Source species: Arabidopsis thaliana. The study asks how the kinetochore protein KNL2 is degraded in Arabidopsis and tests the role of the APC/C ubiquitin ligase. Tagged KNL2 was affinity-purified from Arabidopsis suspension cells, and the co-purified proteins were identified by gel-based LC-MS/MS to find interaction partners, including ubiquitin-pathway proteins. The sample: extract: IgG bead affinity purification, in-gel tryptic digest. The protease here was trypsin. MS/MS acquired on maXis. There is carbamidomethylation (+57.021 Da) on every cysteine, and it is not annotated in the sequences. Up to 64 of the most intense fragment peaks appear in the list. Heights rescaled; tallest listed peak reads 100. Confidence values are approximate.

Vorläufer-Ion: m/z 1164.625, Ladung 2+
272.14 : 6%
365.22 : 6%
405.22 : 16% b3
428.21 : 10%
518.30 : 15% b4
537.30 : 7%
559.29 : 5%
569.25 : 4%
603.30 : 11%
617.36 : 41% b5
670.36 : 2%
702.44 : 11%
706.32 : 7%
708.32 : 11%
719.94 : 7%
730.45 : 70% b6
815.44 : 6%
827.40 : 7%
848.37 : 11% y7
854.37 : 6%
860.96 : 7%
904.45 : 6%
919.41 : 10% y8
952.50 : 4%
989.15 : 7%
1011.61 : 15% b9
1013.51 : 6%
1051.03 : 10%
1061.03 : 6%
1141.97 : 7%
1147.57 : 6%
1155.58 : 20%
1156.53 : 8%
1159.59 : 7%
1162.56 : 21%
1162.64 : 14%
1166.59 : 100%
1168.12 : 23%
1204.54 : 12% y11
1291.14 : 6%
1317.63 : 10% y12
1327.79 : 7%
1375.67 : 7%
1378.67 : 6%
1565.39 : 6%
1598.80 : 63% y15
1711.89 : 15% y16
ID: YLQLVLPAILDGLADENESVR
Reliability: fairly confident, 90%
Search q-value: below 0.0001; Observed mass: 2327.235 Da; Stretches of unproven order: Y1-Q3, P7-I9, D11-L13, D15-R21